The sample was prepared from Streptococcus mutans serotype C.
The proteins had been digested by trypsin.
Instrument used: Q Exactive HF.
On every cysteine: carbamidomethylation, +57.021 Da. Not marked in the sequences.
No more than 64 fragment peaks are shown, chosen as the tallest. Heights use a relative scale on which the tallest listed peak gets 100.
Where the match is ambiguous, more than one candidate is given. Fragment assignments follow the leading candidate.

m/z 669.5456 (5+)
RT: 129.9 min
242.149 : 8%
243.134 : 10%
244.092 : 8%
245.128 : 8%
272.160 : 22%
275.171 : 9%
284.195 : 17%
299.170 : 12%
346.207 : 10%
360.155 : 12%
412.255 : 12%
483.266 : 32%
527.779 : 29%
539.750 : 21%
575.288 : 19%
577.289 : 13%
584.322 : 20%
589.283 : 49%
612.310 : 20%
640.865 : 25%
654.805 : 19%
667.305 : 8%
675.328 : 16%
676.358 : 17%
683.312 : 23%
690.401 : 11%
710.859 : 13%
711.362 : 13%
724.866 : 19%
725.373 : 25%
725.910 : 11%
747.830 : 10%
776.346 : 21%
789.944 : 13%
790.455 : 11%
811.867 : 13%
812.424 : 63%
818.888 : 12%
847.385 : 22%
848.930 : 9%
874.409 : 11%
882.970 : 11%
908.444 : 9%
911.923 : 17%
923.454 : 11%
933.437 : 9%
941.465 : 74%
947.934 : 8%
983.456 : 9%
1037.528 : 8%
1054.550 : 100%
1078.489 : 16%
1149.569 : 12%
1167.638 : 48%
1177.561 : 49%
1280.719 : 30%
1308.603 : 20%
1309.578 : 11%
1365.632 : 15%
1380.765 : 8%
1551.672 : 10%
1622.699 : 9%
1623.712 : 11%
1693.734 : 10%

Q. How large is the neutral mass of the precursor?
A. A neutral mass of 3342.692 Da follows from (m/z − 1.00728) × 5.

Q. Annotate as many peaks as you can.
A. 275.171 = y2, 346.207 = y3, 483.266 = y4, 612.310 = y5, 812.424 = y7, 941.465 = y8, 1054.550 = y9, 527.779 = y9^2, 1167.638 = y10, 584.322 = y10^2, 1280.719 = y11, 640.865 = y11^2, 690.401 = y12^2, 725.910 = y13^2, 789.944 = y15^2, 882.970 = y17^2, 272.160 = b3, 675.328 = b12^2, 724.866 = b13^2, 818.888 = b15^2, 589.283 = b16^3, 911.923 = b17^2, 923.454 = y8-18, 1037.528 = y9-17, 874.409 = b16-18^2, 242.149 = internal-AAV, 243.134 = internal-LE, 244.092 = internal-GEG, 245.128 = internal-PF, 284.195 = internal-AVL, 299.170 = internal-GAAV, 360.155 = internal-PFD, 725.373 = b13^2+i

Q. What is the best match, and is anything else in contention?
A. {"SAIPFDKDRN[Deamidated]GFVMGEGAAVLILESLEHAQK": "85%"}

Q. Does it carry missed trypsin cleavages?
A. 2 skipped, after K7 and R9.